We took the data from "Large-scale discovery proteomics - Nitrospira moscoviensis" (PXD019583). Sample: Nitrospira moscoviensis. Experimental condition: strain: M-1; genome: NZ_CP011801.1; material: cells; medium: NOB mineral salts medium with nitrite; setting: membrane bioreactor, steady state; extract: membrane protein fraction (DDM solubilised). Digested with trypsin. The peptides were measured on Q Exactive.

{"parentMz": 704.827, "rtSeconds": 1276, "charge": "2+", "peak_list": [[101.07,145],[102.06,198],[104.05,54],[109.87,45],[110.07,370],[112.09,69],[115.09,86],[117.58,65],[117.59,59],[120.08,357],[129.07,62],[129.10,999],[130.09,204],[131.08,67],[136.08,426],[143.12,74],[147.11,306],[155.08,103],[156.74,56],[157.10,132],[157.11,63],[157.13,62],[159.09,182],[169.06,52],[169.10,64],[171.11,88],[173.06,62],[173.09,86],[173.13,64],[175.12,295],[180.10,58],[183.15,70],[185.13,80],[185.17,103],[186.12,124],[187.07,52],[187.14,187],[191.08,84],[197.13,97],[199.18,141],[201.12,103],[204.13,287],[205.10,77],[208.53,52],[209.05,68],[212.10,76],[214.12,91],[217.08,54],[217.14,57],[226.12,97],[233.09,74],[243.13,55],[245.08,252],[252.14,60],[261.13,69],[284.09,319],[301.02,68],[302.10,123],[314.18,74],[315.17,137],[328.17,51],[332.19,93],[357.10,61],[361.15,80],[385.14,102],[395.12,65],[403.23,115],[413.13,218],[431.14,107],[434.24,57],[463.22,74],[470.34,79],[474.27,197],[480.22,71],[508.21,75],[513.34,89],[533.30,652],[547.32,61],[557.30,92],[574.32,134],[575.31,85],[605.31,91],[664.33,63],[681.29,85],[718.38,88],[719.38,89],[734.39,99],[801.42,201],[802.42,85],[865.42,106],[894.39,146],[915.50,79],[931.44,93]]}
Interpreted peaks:
  147.11 y1
  204.13 y2
  332.19 y3
  403.23 y4
  474.27 y5
  605.31 y6
  718.38 y7
  865.42 y8
  187.07 b2
  302.10 b3
  431.14 b4
  129.10 y1-H2O
  130.09 y1-NH3
  186.12 y2-H2O
  314.18 y3-H2O
  315.17 y3-NH3
  169.06 b2-H2O
  284.09 b3-H2O
  413.13 b4-H2O
  102.06 a1
  101.07 imm. Q
  104.05 imm. M
Best candidate: EGDEIM[+15.9949]LMAAQGK (confidence 0.65) / EGDEIMLM[+15.9949]AAQGK (confidence 0.35)
From protein: DNA gyrase subunit A (gyrA, A0A0K2G694)
Neutral mass: 1407.639 Da